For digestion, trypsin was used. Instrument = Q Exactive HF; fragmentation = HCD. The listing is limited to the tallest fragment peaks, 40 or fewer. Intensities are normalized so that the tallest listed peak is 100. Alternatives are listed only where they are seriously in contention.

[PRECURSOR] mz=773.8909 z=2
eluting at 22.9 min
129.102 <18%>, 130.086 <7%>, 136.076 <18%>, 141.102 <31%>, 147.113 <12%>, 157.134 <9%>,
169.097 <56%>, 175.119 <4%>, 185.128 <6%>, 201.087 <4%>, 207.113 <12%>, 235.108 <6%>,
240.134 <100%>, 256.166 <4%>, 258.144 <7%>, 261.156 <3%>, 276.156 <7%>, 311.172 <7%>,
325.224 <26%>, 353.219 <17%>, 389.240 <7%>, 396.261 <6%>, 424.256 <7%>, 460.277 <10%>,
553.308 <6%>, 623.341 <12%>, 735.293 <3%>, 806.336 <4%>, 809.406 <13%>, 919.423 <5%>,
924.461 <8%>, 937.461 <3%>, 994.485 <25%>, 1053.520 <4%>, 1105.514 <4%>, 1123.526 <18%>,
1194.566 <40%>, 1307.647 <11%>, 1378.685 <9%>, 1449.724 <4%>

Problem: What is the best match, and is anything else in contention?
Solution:
#1 PAAIAEGQGEYALEK	99%

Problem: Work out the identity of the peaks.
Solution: 147.113 (y(1)), 276.156 (y(2)), 389.240 (y(3)), 460.277 (y(4)), 623.341 (y(5)), 809.406 (y(7)), 937.461 (y(8)), 994.485 (y(9)), 1123.526 (y(10)), 1194.566 (y(11)), 1307.647 (y(12)), 1378.685 (y(13)), 1449.724 (y(14)), 169.097 (b(2)), 240.134 (b(3)), 353.219 (b(4)), 424.256 (b(5)), 129.102 (y(1)-H2O), 130.086 (y(1)-NH3), 258.144 (y(2)-H2O), 1105.514 (y(10)-H2O), 141.102 (a(2)), 325.224 (a(4)), 396.261 (a(5)), 157.134 (int. AI-CO), 185.128 (int. AI), 201.087 (int. AE), 207.113 (int. YA-CO), 235.108 (int. YA), 256.166 (int. AAI), 136.076 (imm(Y))